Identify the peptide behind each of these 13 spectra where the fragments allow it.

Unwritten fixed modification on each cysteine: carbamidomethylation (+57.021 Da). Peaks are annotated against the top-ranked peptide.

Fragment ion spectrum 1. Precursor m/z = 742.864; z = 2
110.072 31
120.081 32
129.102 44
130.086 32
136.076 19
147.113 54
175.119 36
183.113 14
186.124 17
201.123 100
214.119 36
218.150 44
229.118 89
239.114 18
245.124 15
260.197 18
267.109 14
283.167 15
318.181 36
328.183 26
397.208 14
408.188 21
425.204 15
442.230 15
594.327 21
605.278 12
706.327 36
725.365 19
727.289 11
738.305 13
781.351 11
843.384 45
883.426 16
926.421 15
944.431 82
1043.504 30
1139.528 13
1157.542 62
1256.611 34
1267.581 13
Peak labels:
147.11  y(1)+ +K
218.15  y(2)+ +A
605.28  y(5)+ +EEE
706.33  y(6)+ +T
843.38  y(7)+ +H
944.43  y(8)+ +T
1043.50  y(9)+ +V
1157.54  y(10)+ +N
1256.61  y(11)+ +V
229.12  b(2)+ +N[Deamidated]L
328.18  b(3)+ +V
442.23  b(4)+ +N
1267.58  b(11)+
129.10  y(1)-H2O+
130.09  y(1)-NH3+
926.42  y(8)-H2O+
1139.53  y(10)-H2O+
425.20  b(4)-NH3+
201.12  a(2)+
186.12  int. VN-CO
214.12  int. VN
239.11  int. TH
110.07  imm H
Leading candidate: N[Deamidated]LVNVTHTEEEAK - probable
Monoisotopic mass: 1483.7155 Da
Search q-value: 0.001
Stretches of unproven order: N1-L2

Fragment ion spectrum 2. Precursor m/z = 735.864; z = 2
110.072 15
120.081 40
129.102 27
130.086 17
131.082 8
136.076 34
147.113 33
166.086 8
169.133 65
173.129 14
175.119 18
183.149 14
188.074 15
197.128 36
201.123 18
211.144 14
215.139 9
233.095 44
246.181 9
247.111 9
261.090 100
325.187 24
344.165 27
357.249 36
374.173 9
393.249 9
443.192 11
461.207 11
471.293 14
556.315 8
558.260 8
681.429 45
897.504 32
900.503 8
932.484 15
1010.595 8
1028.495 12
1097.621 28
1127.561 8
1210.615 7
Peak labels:
147.11  y(1)+ +K
246.18  y(2)+ +V
393.25  y(3)+ +F
556.32  y(4)+ +Y
1028.50  y(8)+
1127.56  y(9)+ +V
197.13  b(2)+ +PV
344.17  b(3)+ +M[Oxidation]
558.26  b(5)+ +VD
129.10  y(1)-H2O+
130.09  y(1)-NH3+
169.13  a(2)+
461.21  int. VM[Oxidation]VD
120.08  imm F
136.08  imm Y
Leading candidate: PVM[Oxidation]VDVEEYFVK - confident
Monoisotopic mass: 1469.7112 Da
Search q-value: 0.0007
Stretches of unproven order: P1-V2, V6-E8

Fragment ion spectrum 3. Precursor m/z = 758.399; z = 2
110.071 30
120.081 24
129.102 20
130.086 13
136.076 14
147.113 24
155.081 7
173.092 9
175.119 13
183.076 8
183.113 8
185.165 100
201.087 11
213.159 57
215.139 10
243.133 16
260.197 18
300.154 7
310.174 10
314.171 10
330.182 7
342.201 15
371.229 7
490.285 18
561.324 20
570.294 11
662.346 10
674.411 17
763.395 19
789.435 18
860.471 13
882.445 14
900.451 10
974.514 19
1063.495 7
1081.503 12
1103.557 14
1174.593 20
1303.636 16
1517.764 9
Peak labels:
147.11  y(1)+ +K
260.20  y(2)+ +L
490.29  y(4)+ +TE
561.32  y(5)+ +A
674.41  y(6)+ +L
789.44  y(7)+ +D
860.47  y(8)+ +A
974.51  y(9)+ +N
1103.56  y(10)+ +E
1174.59  y(11)+ +A
1303.64  y(12)+ +E
213.16  b(2)+ +VL
342.20  b(3)+ +E
129.10  y(1)-H2O+
130.09  y(1)-NH3+
371.23  y(3)-H2O+
185.17  a(2)+
155.08  int. AT-H2O
173.09  int. AT
183.08  int. EA-H2O
201.09  int. EA
215.14  int. LE-CO
243.13  int. LE
300.15  int. ADL
314.17  int. LEA
Leading candidate: VLEAENADLATELK - confident
Monoisotopic mass: 1514.7828 Da
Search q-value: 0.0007
Stretches of unproven order: V1-L2, T11-E12

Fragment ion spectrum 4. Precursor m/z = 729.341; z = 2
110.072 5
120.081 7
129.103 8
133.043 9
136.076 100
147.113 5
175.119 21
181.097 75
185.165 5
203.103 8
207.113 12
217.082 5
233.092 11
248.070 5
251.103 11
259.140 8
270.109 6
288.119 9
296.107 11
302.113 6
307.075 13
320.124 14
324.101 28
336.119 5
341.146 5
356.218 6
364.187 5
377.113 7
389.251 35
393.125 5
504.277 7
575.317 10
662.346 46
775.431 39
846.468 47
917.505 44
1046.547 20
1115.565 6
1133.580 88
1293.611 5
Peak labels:
175.12  y(1)+ +R
389.25  y(3)+ +LT
504.28  y(4)+ +D
575.32  y(5)+ +A
662.35  y(6)+ +S
775.43  y(7)+ +L
846.47  y(8)+ +A
917.51  y(9)+ +A
1046.55  y(10)+ +E
1133.58  y(11)+ +S
1293.61  y(12)+ +C
324.10  b(2)+ +YC
259.14  y(2)-NH3+
1115.57  y(11)-H2O+
393.13  b(3)-H2O+
296.11  a(2)+
217.08  int. SE
248.07  int. CS
270.11  int. SEA-H2O
288.12  int. SEA
377.11  int. CSE
133.04  imm C(cam)
136.08  imm Y
Leading candidate: YCSEAALSADLTR as its M+1 isotope - confident
Monoisotopic mass: 1455.6664 Da
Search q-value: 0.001
Stretches of unproven order: L11-T12

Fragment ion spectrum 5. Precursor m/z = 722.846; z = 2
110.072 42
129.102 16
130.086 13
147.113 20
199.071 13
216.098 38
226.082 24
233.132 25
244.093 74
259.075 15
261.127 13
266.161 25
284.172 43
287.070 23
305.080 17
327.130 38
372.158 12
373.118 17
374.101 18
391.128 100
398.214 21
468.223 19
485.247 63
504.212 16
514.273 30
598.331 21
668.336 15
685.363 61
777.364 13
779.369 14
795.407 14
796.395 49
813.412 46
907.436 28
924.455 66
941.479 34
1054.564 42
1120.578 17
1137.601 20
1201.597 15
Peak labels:
147.11  y(1)+ +K
284.17  y(2)+ +H
398.21  y(3)+ +N
485.25  y(4)+ +S
598.33  y(5)+ +I
685.36  y(6)+ +S
941.48  y(8)+ +QQ
1054.56  y(9)+ +L
1201.60  y(10)+ +M[Oxidation]
244.09  b(2)+ +NE
391.13  b(3)+ +M[Oxidation]
504.21  b(4)+ +L
129.10  y(1)-H2O+
130.09  y(1)-NH3+
266.16  y(2)-H2O+
468.22  y(4)-NH3+
668.34  y(6)-NH3+
795.41  y(7)-H2O+
796.40  y(7)-NH3+
924.46  y(8)-NH3+
1137.60  y(10)-CH4SO+
226.08  b(2)-H2O+
327.13  b(3)-CH4SO+
373.12  b(3)-H2O+
374.10  b(3)-NH3+
216.10  a(2)+
233.13  int. M[Oxidation]L-CO
261.13  int. M[Oxidation]L
110.07  imm H
Leading candidate: NEM[Oxidation]LQQSISNHK - confident
Monoisotopic mass: 1443.6776 Da
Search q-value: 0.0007
Stretches of unproven order: N1-E2

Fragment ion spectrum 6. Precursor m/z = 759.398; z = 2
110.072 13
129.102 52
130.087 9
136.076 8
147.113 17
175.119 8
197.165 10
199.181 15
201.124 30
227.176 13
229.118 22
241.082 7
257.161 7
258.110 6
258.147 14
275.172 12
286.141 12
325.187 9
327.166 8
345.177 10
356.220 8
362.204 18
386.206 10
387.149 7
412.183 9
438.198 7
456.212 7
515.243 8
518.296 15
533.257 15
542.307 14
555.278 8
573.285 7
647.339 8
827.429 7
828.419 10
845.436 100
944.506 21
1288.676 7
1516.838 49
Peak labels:
147.11  y(1)+ +K
362.20  y(3)+ +NT
518.30  y(5)+ +GV
647.34  y(6)+ +E
845.44  y(8)+ +PT
944.51  y(9)+ +V
1288.68  y(13)+
229.12  b(2)+ +VE
286.14  b(3)+ +G
573.29  b(6)+ +SSL
129.10  y(1)-H2O+
130.09  y(1)-NH3+
345.18  y(3)-NH3+
827.43  y(8)-H2O+
828.42  y(8)-NH3+
555.28  b(6)-H2O+
201.12  a(2)+
258.15  a(3)+
Leading candidate: VEGSSLVPTEGVNTK as its M+1 isotope - confident
Monoisotopic mass: 1515.7781 Da
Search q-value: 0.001
Stretches of unproven order: V1-E2, S4-L6, P8-T9, G11-V12, N13-T14

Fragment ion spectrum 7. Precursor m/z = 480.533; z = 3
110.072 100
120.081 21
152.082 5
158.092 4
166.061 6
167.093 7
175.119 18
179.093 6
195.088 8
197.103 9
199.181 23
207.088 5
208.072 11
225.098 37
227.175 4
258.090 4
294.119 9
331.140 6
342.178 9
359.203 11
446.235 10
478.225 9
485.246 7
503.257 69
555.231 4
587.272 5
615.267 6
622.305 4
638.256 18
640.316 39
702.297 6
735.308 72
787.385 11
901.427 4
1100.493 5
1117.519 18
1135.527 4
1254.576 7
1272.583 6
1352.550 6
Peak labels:
175.12  y(1)+ +R
359.20  y(3)+ +PS
446.24  y(4)+ +S
503.26  y(5)+ +G
640.32  y(6)+ +H
787.39  y(7)+ +F
901.43  y(8)+ +N
1352.55  y(11)+ +HS[Phospho]F
225.10  b(2)+ +SH
158.09  y(1)-NH3+
342.18  y(3)-NH3+
485.25  y(5)-H2O+
622.31  y(6)-H2O+
1117.52  y(10)-H3PO4+
1254.58  y(11)-H3PO4+
207.09  b(2)-H2O+
294.12  b(3)-H3PO4+
555.23  b(5)-H3PO4+
702.30  b(6)-H3PO4+
197.10  a(2)+
167.09  int. HG-CO
195.09  int. HG
110.07  imm H
120.08  imm F
Leading candidate: SHS[Phospho]FNFHGSPSR - confident
Monoisotopic mass: 1438.5779 Da
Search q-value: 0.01
Stretches of unproven order: S3-F4, P10-S11

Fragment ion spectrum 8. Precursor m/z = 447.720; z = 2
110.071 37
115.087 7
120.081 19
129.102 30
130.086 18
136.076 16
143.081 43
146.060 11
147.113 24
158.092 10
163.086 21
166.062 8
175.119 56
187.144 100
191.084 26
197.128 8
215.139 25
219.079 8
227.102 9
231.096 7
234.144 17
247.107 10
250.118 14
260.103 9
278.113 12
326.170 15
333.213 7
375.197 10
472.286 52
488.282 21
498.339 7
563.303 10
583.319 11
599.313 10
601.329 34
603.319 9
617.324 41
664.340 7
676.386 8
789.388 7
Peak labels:
175.12  y(1)+ +R
488.28  y(4)+ +EAL
617.32  y(5)+ +E
278.11  b(2)+ +NY
158.09  y(1)-NH3+
599.31  y(5)-H2O+
260.10  b(2)-H2O+
250.12  a(2)+
136.08  imm Y
Leading candidate: NYEEALR - possible; SW[Trp->Kynurenin]ELAER - unlikely

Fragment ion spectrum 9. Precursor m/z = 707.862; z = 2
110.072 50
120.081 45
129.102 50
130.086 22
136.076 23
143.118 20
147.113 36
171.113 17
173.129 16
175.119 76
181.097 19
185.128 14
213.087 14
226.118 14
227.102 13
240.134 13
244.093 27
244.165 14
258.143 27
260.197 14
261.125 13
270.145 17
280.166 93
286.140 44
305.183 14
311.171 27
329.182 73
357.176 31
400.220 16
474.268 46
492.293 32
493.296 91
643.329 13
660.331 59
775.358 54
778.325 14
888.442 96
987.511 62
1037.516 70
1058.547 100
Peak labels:
175.12  y(1)+ +R
474.27  y(4)+ +EVA
660.33  y(6)+ +AD
775.36  y(7)+ +D
888.44  y(8)+ +I
987.51  y(9)+ +V
1058.55  y(10)+ +A
244.09  b(3)+ +AN[Deamidated]G
357.18  b(4)+ +I
329.18  a(4)+
286.14  int. N[Deamidated]GI
Leading candidate: AN[Deamidated]GIAVIDADEVAR - confident
Monoisotopic mass: 1413.7100 Da
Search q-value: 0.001
Stretches of unproven order: A1-G3, A9-D10, E11-A13

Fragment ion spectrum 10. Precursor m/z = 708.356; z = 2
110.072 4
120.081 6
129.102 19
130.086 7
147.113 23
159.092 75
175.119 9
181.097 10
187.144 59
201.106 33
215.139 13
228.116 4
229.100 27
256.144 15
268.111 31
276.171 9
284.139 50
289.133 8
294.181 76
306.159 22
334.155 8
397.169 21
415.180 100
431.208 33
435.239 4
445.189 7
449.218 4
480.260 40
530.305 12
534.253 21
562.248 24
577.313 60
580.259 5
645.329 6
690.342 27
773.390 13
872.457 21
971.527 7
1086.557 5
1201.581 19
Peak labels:
175.12  y(1)+ +R
530.31  y(4)+ +NLQ
645.33  y(5)+ +D
773.39  y(6)+ +Q
872.46  y(7)+ +V
971.53  y(8)+ +V
1086.56  y(9)+ +D
1201.58  y(10)+ +D
215.14  b(2)+ +TI
445.19  b(4)+ +DD
187.14  a(2)+
Leading candidate: TIDDVVQDNLQR - probable
Monoisotopic mass: 1414.7052 Da
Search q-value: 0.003
Stretches of unproven order: T1-I2, N9-Q11

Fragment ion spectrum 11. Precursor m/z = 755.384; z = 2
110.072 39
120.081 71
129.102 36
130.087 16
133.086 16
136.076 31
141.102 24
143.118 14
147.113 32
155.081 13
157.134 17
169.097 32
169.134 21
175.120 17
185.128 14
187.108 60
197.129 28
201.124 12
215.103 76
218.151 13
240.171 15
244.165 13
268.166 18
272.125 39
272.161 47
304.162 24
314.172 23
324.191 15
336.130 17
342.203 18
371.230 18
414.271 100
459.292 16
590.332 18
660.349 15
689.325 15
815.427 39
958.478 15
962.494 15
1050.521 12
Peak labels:
147.11  y(1)+ +K
815.43  y(8)+
962.49  y(9)+ +F
215.10  b(2)+ +DV
314.17  b(3)+ +V
129.10  y(1)-H2O+
130.09  y(1)-NH3+
187.11  a(2)+
120.08  imm F
Leading candidate: DVVFSFPVT[Formyl]TANGK - unlikely; DVVFSFPVTT[Formyl]ANGK - unlikely

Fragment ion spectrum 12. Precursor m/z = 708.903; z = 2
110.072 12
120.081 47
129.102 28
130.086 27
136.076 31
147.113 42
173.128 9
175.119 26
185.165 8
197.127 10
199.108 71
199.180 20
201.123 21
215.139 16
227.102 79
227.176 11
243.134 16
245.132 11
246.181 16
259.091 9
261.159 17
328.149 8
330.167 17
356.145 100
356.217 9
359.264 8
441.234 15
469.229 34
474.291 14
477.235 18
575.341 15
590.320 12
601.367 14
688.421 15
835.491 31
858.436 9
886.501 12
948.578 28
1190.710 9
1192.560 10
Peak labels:
147.11  y(1)+ +K
246.18  y(2)+ +V
359.26  y(3)+ +I
474.29  y(4)+ +D
575.34  y(5)+ +T
688.42  y(6)+ +L
835.49  y(7)+ +F
948.58  y(8)+ +L
1190.71  y(10)+ +EI
227.10  b(2)+ +PE
356.15  b(3)+ +E
469.23  b(4)+ +I
129.10  y(1)-H2O+
130.09  y(1)-NH3+
199.11  a(2)+
328.15  a(3)+
441.23  a(4)+
197.13  int. LT-H2O
199.18  int. IL-CO
215.14  int. LT
227.18  int. IL
243.13  int. EI
259.09  int. EE
261.16  int. LF
330.17  int. LTD
356.22  int. EIL
477.24  int. FLTD
120.08  imm F
Leading candidate: PEEILFLTDIVK - confident
Monoisotopic mass: 1415.7912 Da
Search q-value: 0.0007
Stretches of unproven order: P1-E2

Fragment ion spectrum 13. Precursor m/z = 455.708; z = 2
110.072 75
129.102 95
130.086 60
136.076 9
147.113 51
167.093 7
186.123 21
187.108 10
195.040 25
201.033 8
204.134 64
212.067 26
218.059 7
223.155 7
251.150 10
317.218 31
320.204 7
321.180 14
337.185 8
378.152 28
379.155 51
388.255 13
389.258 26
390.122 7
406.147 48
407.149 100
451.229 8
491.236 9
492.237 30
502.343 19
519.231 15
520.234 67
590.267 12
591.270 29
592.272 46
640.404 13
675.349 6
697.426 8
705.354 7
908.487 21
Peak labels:
147.11  y(1)+ +K
337.19  y(2)+ +W[Trp->Kynurenin]
451.23  y(3)+ +N
218.06  b(2)+ +GC
129.10  y(1)-H2O+
130.09  y(1)-NH3+
675.35  y(5)-H2O+
Leading candidate: GCEINW[Trp->Kynurenin]K - possible

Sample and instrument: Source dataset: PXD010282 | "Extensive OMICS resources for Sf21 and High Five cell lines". The study's record names Spodoptera frugiperda and Trichoplusia ni. Proteolysis: trypsin. Fragment m/z values are singly charged equivalents where a charge could be assigned, and as recorded otherwise.